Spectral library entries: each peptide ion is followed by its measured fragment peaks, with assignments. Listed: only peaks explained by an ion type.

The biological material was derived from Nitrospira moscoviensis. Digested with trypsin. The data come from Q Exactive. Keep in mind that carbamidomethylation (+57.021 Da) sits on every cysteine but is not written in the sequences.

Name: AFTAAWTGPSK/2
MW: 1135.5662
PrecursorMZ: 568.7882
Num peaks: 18
84.081 48 immonium K-NH3
120.081 98 immonium F
129.102 59 y1-H2O
130.086 13 y1-NH3
147.112 27 y1
159.092 20 immonium W
191.117 79 a2
219.112 47 b2
245.131 100 y5++
302.148 19 b3-H2O
320.160 17 b3
331.196 21 y3
388.217 30 y4
489.262 40 y5
675.344 25 y6
746.373 33 y7
817.409 23 y8
918.452 22 y9
Confidence in the match: secure

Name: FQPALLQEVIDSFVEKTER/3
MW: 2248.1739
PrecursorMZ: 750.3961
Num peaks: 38
157.132 9 int AL-CO
169.096 90 int PA
175.118 42 y1
185.127 8 int AL
201.123 8 int EV-CO
229.117 8 int EV
242.149 21 int LQ
248.138 8 a2
258.107 17 int QE
259.107 42 b2-NH3
276.133 68 b2
282.180 100 int PAL
357.176 12 int QEV
371.190 13 int LQE
395.263 23 int PALL
405.208 16 y3
470.260 11 int LQEV
498.262 12 y8++
523.323 18 int PALLQ
533.304 20 y4
652.364 28 int PALLQE
662.345 32 y5
726.368 10 y12++
761.412 22 y6
781.393 10 y13-H2O++
781.886 19 y13-NH3++
790.400 9 y13++
846.942 11 y14++
908.483 15 y7
987.525 20 y17++
995.511 57 y8
1110.538 56 y9
1223.620 65 y10
1322.692 35 y11
1451.726 36 y12
1562.763 17 y13-NH3
1579.794 27 y13
1692.869 13 y14
Confidence in the match: secure